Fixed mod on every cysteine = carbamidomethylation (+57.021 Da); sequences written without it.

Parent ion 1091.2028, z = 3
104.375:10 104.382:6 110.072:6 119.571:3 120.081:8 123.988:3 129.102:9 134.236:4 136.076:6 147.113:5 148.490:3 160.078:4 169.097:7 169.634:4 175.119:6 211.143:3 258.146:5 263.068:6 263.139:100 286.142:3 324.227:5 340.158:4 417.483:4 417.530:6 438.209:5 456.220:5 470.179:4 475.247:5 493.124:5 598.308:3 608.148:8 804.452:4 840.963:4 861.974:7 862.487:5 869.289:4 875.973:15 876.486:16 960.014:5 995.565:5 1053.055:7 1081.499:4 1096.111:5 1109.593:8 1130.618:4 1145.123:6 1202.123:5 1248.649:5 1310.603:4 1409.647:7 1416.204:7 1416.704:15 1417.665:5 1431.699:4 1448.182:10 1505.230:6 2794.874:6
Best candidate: APAQRPAAAPQRPAPQAAPAAN[+0.9840]LADM[+15.9949]DDDIPF (55%)
Peak labels:
y2	263.139
b2	169.097
b18(2+)	875.973
b20(2+)	960.014
b22(2+)	1053.055
b23(2+)	1109.593
b24(2+)	1145.123
b30(2+)	1505.230
internal DM[+15.9949]DD	493.124
F immonium	120.081

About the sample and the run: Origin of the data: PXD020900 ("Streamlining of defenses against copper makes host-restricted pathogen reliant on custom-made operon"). The sample was obtained from Bordetella bronchiseptica. Peptides were generated by digestion with trypsin. Instrument of acquisition: Q Exactive.